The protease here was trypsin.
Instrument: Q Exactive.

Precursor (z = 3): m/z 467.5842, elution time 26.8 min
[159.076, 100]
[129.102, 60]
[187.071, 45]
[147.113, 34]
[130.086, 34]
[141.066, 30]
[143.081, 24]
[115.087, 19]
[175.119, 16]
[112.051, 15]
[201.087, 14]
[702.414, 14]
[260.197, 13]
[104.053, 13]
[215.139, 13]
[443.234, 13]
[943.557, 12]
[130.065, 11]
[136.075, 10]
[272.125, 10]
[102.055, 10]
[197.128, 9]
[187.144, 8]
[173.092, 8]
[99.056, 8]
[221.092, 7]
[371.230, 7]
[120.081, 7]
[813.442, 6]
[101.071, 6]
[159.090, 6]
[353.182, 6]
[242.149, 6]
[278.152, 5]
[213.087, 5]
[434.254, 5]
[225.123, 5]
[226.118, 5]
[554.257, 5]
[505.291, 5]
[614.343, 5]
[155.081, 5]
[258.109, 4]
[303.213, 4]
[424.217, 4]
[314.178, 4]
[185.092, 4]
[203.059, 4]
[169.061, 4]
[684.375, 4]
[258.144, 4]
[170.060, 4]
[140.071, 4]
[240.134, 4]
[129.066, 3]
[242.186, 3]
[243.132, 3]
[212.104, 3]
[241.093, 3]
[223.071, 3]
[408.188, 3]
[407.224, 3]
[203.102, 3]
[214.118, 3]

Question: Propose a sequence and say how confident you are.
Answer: DAAAELQANKELK - firm

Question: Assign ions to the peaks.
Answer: y1 at 147.113, y2 at 260.197, y6 at 702.414, y8 at 943.557, b2 at 187.071, b3 at 258.109, y1-H2O at 129.102, y1-NH3 at 130.086, y2-H2O at 242.186, y3-H2O at 371.230, y7-NH3 at 813.442, y7-NH3(2+) at 407.224, b2-H2O at 169.061, a2 at 159.076, int(AAA) at 214.118, int(AAE) at 272.125, immonium Q at 101.071, immonium E at 102.055

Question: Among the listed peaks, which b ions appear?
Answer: b2 and b3.

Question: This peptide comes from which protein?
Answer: Large ribosomal subunit protein bL9 (rplI, A0A0B6AQZ8), residues 57 to 69.

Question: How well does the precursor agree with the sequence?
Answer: The mass error is 0.0 ppm, as the calculated m/z is 467.5842.

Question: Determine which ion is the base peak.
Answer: m/z 159.076: a2, the first 2 residues (DA), charge 1+, minus CO.